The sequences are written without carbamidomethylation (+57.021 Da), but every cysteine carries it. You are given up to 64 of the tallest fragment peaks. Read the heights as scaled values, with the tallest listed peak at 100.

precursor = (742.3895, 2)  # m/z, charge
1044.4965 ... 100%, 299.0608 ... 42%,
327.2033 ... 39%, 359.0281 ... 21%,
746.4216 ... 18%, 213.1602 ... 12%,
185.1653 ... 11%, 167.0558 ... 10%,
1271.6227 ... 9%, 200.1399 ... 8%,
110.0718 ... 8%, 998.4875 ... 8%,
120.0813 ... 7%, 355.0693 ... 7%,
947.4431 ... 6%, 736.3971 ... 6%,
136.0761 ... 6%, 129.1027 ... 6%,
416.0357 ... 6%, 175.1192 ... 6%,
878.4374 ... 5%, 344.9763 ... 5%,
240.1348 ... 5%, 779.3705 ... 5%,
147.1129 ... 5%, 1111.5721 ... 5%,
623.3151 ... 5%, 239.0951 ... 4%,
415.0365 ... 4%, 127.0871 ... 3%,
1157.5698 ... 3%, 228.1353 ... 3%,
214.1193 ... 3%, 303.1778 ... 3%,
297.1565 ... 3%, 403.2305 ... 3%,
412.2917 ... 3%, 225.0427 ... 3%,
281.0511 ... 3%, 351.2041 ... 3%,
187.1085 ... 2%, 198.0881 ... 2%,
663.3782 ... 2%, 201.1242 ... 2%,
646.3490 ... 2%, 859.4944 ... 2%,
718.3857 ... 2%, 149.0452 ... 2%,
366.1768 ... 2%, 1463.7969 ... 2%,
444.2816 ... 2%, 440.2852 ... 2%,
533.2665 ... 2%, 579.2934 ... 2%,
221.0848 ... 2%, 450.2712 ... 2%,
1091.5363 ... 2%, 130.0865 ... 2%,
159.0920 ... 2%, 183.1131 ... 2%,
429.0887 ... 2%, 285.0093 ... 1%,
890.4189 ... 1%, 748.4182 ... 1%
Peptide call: IVNLPGS(fo)EITEQR - 0.85
Modifications: formylation on S7; Calculated monoisotopic mass: 1482.7678 Da; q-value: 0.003; Measured neutral mass: 1482.764 Da; Residues whose order the peaks leave open: I1-V2, S7-E8, T10-E11
Identified fragments: y9 at 1044.4965, b3 at 327.2033, b2 at 213.1602, a2 at 185.1653, y11 at 1271.6227, int. NL-CO at 200.1399, y8 at 947.4431, y1 at 175.1192, y10 at 1157.5698, int. NL at 228.1353, int. VN at 214.1193, y2 at 303.1778, a4 at 412.2917, y5 at 646.3490, b4 at 440.2852, y4 at 533.2665, y10++ at 579.2934, y7 at 890.4189

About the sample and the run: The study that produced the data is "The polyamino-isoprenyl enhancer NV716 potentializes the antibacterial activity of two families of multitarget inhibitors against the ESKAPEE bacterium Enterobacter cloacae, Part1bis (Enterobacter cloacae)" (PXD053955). Sampled organism(s): Enterobacter cloacae. enzyme=trypsin. Acquisition was done on Q Exactive Plus. These are deconvoluted peaks, so an ion of higher charge, the precursor included, can appear at its 1+ m/z.